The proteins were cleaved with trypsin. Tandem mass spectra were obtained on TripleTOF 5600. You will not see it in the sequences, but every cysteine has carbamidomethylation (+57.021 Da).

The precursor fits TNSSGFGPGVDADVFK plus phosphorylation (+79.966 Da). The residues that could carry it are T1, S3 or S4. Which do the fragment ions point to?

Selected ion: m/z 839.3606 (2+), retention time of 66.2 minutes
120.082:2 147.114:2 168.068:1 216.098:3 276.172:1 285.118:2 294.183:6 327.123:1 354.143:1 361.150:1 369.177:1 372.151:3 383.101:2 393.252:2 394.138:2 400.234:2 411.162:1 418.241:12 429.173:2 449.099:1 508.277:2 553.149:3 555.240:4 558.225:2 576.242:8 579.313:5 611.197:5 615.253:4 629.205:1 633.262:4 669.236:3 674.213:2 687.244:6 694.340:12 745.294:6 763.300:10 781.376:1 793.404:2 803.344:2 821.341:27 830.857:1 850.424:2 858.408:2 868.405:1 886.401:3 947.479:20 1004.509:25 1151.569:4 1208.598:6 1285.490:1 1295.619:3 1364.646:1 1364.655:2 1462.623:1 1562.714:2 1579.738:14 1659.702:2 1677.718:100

S3 is the site: TNS(ph)SGFGPGVDADVFK. Looking at b3+ at 383.101 and y13+ at 1295.619, the match is with S3, not with S4. Placement on S3 fits b2+ at 216.098 and y14+ at 1462.623; placement on T1 does not.

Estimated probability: 0.95
Fragment annotation: 1677.718 [parent+] | 1004.509 [y10+] | 947.479 [y9+] | 694.340 [y6+] | 576.242 [b6-H3PO4+] | 294.183 [y2+] | 1208.598 [y12+] | 579.313 [y5+] | 1151.569 [y11+] | 633.262 [b7-H3PO4+] | 555.240 [PGVDAD internal] | 216.098 [b2+] | 886.401 [b10-H3PO4+] | 1295.619 [y13+] | 372.151 [b4-H3PO4+] | 850.424 [y8+] | 429.173 [b5-H3PO4+] | 508.277 [y4+] | 393.252 [y3+] | 285.118 [b3-H3PO4+] | 383.101 [b3+] | 674.213 [b6+] | 120.082 [imm(F)] | 147.114 [y1+] | 793.404 [y7+] | 369.177 [PGVD internal] | 1364.646 [y14-H3PO4+] | 830.857 [parent-NH3++] | 276.172 [y2-H2O+] | 1462.623 [y14+] | 1285.490 [b13+]